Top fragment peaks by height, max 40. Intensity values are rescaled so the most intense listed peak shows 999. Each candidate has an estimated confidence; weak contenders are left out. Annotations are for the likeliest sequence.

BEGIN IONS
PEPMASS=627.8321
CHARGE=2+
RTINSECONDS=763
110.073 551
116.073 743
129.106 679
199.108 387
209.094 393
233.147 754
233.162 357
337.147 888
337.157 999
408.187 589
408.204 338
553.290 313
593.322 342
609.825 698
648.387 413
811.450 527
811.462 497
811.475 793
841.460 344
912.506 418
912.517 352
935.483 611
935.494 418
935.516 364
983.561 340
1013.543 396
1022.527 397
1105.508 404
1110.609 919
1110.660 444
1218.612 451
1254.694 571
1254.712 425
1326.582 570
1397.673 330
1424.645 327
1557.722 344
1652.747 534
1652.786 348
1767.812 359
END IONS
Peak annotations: 233.147 (y2 +TL), 648.387 (y6), 811.462 (y7 +Y), 912.506 (y8 +T), 1013.543 (y9 +T), 1110.609 (y10 +P), 935.483 (b9), 1022.527 (b10 +S), 553.290 (b11-H2O 2+)
Assignment: SGPTTYKVTSTL, probability 99%
PTMs: none; Formula: C55H91N13O20; Precursor error: -0.5 ppm; Share of listed intensity explained: 24%; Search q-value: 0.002; Order taken from the database: S1-G2, K7-T9, T11-L12

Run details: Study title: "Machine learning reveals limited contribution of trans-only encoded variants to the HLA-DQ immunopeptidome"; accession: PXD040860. Organism of origin: Homo sapiens. Recorded for this sample: run type: fraction series; strain: IHW09072; material: HLA-homozygous B lymphoblastoid cells; medium: RPMI with 15% fetal bovine serum and sodium pyruvate; extract: HLA-DQ-bound peptides (SPVL3 antibody affinity eluate); fraction: RP-HPLC fraction 19. Digestion protocol: none (no protease). MS/MS acquired on TripleTOF 5600.